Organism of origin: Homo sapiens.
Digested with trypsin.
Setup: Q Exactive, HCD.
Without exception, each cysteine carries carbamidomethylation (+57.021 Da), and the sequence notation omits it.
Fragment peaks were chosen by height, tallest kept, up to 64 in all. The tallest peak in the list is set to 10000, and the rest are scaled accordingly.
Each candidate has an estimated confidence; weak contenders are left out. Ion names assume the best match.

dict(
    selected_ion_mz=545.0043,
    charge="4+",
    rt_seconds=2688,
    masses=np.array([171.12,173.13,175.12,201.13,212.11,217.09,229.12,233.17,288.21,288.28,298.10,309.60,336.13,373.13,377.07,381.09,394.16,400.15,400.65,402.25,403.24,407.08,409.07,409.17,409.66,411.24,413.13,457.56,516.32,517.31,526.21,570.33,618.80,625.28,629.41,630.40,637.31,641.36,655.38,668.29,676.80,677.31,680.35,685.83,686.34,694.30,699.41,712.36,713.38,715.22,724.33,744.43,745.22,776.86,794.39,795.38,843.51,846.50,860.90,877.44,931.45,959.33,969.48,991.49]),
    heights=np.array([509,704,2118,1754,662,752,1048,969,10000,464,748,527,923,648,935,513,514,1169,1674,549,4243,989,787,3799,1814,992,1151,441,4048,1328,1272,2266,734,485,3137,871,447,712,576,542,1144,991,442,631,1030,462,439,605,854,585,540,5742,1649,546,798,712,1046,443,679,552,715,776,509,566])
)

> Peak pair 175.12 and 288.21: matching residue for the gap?
Difference 113.09, in line with leucine or isoleucine (L/I) (residue mass 113.08).

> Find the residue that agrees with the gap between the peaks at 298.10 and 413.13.
A residue mass of 115.03, that of aspartate (D), matches the observed gap of 115.03.

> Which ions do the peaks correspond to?
* 175.12 = y1
* 288.21 = y2
* 402.25 = y3
* 680.35 = y5
* 794.39 = y6
* 931.45 = y7
* 676.80 = y10++
* 776.86 = y12++
* 298.10 = b2
* 413.13 = b3
* 526.21 = b4
* 625.28 = b5
* 668.29 = b16+++
* 724.33 = y11-H2O++
* 694.30 = b6-H2O

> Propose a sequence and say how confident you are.
1. CHDLVSLCNFHNYDNLR: 0.99